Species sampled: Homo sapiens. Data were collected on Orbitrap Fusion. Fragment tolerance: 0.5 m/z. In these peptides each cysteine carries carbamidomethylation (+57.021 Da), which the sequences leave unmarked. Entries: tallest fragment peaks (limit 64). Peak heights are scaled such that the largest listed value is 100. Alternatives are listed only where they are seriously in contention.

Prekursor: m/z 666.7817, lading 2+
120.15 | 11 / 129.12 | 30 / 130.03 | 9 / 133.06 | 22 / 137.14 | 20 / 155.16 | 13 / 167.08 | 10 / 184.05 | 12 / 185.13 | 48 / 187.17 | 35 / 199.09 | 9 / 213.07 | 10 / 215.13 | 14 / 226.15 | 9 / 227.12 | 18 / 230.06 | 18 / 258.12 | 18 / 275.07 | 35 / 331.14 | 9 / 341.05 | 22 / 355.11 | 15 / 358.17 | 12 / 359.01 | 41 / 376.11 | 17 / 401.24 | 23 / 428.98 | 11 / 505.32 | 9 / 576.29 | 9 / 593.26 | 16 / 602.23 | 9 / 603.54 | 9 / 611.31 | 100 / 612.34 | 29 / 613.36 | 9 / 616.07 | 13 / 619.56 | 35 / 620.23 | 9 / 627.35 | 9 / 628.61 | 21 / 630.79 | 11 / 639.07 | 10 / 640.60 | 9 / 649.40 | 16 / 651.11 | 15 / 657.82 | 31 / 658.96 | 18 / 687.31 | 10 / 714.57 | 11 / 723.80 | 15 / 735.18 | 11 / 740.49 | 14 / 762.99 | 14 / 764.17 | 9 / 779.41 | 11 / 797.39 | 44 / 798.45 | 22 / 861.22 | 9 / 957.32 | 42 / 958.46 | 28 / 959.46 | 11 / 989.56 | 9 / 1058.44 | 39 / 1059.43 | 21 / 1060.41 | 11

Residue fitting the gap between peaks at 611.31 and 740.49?
The match is glutamate (E): gap 129.18, residue mass 129.04.

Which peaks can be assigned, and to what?
133.06	a1
167.08	y1-18
185.13	y1
258.12	b2-17
275.07	b2
358.17	b3-18
359.01	b3-17
376.11	b3
401.24	y3
593.26	b5
611.31	y5
612.34	y5 iso1
657.82	parent-18(2+)
740.49	y6
779.41	y7-18
797.39	y7
798.45	y7 iso1
957.32	y8
958.46	y8 iso1
1058.44	y9
1059.43	y9 iso1

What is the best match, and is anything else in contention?
CNTCGEPITDR[+10.0083] [very strong, 99%]

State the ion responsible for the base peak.
m/z 611.31 is assigned as y5, that is, the last 5 residues (PITDR), charge 1+.

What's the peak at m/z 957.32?
You are looking at y8 at m/z 957.32, which corresponds to the last 8 residues (CGEPITDR), charge 1+.

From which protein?
Zyxin (ZYX, Q15942), residues 444 to 454.